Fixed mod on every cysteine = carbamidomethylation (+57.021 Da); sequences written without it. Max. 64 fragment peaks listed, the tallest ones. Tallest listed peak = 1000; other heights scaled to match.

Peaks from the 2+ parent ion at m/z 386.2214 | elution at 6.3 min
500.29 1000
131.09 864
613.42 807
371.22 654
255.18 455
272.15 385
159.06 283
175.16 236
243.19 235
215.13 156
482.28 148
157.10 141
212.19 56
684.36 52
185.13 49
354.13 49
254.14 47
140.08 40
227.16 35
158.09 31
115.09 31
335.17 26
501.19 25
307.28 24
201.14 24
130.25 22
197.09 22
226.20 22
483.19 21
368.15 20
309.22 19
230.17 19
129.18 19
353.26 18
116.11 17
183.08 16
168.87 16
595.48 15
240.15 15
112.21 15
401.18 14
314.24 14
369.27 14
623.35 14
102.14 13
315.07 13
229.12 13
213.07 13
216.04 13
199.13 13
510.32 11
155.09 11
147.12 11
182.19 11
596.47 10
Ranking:
1. SALEVPR (strong, 90%)
2. TGIEVPR (very weak, 10%)
Another sequence also explains some of the peaks.
Modified residues: none
Elemental formula: C33H58N10O11
Theoretical neutral mass: 770.4287 Da
Bonds covered: 5 of 6
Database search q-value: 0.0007
Observed mass: 770.428 Da
Identified fragments (top candidate):
a2: 131.09
y1-H2O: 157.10
b2: 159.06
y1: 175.16
y2-NH3: 255.18
y2 or b3: 272.15
y5++: 307.28
y3-NH3: 354.13
y3: 371.22
b5-H2O or y4-H2O: 482.28
y4: 500.29
y4 isotope: 501.19
y5: 613.42
y6: 684.36

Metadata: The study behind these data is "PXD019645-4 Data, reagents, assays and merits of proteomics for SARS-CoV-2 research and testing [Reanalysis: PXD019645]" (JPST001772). The proteins underwent trypsin digestion. Tandem mass spectra were obtained on Orbitrap Fusion Lumos. Fragment m/z values are accurate only to about 0.5.